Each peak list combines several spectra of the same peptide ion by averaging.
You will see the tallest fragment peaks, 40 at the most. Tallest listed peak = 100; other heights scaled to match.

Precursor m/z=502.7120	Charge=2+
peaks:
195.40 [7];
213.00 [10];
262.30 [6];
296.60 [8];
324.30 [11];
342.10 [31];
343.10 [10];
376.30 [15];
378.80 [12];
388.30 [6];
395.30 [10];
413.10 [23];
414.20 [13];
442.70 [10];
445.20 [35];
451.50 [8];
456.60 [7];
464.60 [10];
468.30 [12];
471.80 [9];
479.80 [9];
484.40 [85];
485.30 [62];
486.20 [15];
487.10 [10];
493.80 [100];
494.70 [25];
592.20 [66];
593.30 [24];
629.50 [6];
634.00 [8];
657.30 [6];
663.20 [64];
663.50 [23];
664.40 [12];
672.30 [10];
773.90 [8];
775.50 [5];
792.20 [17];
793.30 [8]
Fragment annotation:
592.20 y(5)
296.60 y(5)^2
663.20 y(6) +A
792.20 y(7) +E
445.20 y(8)^2 +P
213.00 b(2) +DP
342.10 b(3) +E
413.10 b(4) +A
493.80 precursor-18^2
593.30 y(5) 13C
793.30 y(7) 13C
ID: DPEASENDK - 99%
PTMs: none; Chemical formula: C39H61N11O20; Share of listed intensity explained: 47%; Bonds covered: 4 of 8; Order taken from the database: S5-K9

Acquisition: Sample organism: Escherichia coli. Which fragmentation method? CID. Expect fragment mass errors of up to 0.5 m/z.